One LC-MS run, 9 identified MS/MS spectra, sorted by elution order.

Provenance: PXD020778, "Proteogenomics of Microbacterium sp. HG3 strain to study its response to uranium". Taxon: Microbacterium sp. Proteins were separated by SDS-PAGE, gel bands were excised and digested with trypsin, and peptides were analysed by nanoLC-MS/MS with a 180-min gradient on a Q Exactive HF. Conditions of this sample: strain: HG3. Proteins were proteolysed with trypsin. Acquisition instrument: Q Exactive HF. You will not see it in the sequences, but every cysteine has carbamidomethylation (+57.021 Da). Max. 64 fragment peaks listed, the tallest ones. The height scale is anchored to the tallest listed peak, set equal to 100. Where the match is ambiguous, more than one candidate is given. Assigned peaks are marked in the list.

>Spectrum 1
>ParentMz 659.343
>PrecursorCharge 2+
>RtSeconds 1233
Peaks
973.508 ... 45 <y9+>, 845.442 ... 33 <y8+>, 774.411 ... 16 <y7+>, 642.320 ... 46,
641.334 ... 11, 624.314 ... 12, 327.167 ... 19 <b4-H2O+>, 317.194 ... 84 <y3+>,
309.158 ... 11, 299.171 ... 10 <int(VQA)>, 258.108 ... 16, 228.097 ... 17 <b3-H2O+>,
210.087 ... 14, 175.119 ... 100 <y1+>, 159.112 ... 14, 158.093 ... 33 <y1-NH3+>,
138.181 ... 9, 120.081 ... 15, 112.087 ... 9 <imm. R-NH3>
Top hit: GTSVQATDQLAAR - good

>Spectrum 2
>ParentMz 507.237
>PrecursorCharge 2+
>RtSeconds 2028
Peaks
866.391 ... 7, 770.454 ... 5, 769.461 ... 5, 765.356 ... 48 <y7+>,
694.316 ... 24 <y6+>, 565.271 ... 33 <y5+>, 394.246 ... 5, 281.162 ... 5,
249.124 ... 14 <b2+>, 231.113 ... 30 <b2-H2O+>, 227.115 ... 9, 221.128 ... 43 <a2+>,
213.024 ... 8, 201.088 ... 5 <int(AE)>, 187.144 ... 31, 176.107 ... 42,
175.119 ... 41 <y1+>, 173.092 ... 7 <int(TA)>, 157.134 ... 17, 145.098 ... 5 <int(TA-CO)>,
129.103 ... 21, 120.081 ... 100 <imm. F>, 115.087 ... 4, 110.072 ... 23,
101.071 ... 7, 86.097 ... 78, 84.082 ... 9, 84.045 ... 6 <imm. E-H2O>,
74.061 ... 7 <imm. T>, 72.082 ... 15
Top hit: FTAEGFGER - firm

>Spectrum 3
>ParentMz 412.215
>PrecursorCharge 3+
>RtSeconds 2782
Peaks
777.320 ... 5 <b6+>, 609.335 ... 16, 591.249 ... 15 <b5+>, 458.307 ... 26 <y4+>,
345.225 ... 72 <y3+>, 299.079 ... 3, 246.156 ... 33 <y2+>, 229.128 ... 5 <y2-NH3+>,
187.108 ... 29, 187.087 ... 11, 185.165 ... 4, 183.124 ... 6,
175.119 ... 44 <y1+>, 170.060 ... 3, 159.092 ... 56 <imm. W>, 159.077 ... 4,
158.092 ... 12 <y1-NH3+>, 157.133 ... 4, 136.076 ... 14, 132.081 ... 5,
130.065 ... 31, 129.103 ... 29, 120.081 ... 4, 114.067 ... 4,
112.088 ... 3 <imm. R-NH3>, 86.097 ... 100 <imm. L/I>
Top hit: KEMSDWLVAR - firm

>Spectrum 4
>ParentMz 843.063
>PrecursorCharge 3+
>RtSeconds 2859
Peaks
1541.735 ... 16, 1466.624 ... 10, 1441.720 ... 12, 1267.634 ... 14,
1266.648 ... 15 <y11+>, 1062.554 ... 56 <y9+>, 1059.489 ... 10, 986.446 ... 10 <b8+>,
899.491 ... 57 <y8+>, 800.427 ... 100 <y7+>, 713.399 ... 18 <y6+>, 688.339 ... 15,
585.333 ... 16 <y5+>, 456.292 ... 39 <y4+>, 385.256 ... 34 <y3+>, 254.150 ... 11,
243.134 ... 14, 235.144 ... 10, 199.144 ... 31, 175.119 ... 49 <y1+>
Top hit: THRDDM[+15.9949]TLTSSGFYVSQEAPIR - good

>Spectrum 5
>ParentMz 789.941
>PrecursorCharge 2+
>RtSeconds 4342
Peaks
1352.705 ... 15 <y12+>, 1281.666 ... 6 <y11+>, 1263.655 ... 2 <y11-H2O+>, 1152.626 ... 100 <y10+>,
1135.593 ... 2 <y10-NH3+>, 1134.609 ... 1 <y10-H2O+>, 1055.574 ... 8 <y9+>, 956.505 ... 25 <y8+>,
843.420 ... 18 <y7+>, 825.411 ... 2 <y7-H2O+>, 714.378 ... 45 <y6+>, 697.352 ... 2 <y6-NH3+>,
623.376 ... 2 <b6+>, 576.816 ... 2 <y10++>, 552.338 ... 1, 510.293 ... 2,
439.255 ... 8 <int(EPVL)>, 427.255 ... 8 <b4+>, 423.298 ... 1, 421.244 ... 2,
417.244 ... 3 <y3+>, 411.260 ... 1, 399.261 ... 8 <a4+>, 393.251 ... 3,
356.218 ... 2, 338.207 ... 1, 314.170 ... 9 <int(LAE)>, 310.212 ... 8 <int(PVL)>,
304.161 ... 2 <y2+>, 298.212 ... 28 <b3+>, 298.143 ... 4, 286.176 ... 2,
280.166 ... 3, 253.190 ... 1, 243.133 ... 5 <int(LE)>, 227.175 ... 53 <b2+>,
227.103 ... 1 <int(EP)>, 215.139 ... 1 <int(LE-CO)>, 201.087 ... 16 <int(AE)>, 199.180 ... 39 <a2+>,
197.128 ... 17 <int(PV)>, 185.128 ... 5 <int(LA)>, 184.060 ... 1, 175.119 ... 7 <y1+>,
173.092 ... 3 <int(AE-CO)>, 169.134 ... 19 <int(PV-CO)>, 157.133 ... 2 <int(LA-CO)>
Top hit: LLAEPVLEPAEIER - firm

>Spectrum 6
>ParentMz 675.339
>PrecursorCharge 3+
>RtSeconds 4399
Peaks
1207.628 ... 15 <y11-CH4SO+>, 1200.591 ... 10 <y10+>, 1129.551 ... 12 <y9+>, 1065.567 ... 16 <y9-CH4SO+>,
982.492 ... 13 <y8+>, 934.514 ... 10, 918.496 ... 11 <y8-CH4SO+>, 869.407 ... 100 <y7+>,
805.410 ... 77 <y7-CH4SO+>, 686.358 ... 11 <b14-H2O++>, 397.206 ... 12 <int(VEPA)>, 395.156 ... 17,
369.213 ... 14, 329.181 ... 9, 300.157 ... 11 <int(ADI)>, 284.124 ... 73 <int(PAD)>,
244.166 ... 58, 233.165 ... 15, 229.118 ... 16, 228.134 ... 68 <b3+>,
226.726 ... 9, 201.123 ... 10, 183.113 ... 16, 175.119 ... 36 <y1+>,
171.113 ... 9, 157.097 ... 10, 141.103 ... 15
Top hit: AGVEPADIAAFIPHQANM[+15.9949]R - good

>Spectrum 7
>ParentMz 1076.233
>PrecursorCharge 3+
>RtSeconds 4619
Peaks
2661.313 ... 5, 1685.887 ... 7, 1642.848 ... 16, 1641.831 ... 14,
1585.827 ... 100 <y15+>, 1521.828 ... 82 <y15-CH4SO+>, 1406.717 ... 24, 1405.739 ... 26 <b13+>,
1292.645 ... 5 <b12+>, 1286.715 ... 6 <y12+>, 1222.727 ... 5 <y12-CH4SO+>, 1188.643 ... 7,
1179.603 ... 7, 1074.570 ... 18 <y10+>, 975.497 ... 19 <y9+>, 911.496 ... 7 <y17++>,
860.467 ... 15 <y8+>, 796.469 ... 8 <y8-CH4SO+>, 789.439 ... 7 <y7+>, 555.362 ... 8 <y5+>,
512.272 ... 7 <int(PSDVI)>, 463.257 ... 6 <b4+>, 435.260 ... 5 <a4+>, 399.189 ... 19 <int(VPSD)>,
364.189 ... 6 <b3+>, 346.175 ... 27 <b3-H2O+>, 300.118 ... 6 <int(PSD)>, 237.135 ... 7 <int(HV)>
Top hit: LSYVNSDKGITNLHVPSDVIVDASM[+15.9949]PALVR - good

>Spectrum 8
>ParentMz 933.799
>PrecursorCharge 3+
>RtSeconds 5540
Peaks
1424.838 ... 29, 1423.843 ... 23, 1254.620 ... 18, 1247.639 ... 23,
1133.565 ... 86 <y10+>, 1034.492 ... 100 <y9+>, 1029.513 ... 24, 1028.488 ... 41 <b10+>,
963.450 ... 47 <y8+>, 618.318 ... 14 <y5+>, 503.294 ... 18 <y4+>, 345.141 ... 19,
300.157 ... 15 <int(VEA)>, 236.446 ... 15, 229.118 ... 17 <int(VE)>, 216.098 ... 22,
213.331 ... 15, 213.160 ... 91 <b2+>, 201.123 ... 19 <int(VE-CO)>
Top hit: IVEAAKADDDPELDALVADMVDKAER - good

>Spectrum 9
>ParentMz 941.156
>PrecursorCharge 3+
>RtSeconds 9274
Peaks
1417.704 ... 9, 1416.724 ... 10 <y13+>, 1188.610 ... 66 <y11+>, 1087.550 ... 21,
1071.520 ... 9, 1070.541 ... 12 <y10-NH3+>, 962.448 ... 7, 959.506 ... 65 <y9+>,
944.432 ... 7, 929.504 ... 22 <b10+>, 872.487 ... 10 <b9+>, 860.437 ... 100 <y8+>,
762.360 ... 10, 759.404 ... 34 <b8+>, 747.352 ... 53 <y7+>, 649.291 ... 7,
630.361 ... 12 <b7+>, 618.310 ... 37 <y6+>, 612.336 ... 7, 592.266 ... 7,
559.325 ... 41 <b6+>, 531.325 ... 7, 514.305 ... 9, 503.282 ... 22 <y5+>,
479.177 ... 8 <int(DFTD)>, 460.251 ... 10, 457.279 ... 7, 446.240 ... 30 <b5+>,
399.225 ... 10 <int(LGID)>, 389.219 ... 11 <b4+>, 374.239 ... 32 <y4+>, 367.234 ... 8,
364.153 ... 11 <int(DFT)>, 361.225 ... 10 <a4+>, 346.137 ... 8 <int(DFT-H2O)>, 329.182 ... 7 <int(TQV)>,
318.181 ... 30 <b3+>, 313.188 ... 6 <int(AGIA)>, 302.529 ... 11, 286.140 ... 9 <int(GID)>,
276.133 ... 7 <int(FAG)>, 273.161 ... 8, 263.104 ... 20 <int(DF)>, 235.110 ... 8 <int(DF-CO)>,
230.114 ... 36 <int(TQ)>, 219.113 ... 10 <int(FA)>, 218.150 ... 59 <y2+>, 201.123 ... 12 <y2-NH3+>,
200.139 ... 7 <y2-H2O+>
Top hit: AVFAGIAELGIDFTDITQVLEDEGVAK - firm